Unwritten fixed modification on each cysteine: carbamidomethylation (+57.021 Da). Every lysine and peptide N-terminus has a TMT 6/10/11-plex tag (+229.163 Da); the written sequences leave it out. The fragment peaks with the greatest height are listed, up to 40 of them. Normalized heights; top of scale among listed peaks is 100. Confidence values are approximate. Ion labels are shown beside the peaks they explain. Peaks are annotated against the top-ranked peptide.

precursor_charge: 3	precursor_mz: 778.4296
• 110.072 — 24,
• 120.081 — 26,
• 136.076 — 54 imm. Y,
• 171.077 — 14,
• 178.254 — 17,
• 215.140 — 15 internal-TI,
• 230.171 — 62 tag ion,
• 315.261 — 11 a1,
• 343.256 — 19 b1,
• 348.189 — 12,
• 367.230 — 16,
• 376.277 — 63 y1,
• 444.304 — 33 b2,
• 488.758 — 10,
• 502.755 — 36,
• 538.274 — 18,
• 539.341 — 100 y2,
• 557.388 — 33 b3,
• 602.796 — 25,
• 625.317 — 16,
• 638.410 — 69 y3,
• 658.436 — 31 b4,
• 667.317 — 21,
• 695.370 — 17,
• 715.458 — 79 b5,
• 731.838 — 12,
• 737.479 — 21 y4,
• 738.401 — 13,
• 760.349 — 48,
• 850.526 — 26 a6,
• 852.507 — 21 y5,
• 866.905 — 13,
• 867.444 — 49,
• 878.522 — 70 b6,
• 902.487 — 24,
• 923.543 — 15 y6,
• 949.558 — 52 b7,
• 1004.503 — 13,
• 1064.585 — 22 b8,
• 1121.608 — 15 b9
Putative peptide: ITITGYAN[Deamidated]GTSTADVVYK
Match probability: 0.99
Mods: deamidation on N8 | Molecular formula: C99[13C]8H171N21[15N]2O34 | Calculated monoisotopic mass: 2332.2568 Da | Matched intensity: 66% | Backbone bonds with an ion: 15 of 17 | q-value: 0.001 | Organism: Desulfitobacterium hafniense | Observed mass: 2332.267 Da

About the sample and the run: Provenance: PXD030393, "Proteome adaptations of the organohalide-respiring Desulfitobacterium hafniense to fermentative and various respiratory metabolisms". Source species: Desulfitobacterium hafniense DCB-2. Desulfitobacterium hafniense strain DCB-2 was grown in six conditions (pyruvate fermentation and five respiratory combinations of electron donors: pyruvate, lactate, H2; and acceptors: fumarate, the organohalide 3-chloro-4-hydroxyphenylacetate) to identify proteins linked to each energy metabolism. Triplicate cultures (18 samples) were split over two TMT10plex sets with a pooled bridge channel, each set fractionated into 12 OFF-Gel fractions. Sample details: strain: DCB-2; material: cells; extract: OFF-Gel peptide fraction; fraction: 01. Peptides were generated by digestion with trypsin. Spectra from Orbitrap Fusion Lumos, fragmentation method HCD.